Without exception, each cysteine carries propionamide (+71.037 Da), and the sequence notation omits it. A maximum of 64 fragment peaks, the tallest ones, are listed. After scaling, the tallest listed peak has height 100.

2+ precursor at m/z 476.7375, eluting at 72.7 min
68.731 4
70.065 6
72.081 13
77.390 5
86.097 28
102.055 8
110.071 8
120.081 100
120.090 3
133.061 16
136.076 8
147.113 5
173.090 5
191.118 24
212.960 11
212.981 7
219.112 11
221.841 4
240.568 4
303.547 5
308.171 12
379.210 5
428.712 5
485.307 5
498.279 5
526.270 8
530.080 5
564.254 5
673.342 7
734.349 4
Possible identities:
- FAGLHFFN	confident, 98%
PTMs: none; Molecular formula: C48H61N11O10; Monoisotopic mass: 951.4603 Da; Mass error: +0.2 ppm; Cleavages seen: 5 of 7; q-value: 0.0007; Measured neutral mass: 951.460 Da; Peptide ends: one end was not made by the enzyme; Residues the ladder does not order: F1-A2, G3-L4
What each peak is: [(86.097, "immonium L/I"), (110.071, "immonium H"), (120.081, "immonium F"), (133.061, "y(1)"), (191.118, "a(2)"), (219.112, "b(2)"), (308.171, "internal GLH"), (379.210, "internal AGLH"), (498.279, "a(5)"), (526.270, "b(5)"), (564.254, "y(4)"), (673.342, "b(6)"), (734.349, "y(6)")]

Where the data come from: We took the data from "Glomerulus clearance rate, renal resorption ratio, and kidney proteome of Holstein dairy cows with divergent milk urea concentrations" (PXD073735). Biological source: Bos taurus. Conditions of this sample: strain: German Holstein; material: kidney cortex and medulla; medium: total mixed ration, 15% crude protein. Protease used: trypsin. Measured on Q Exactive HF.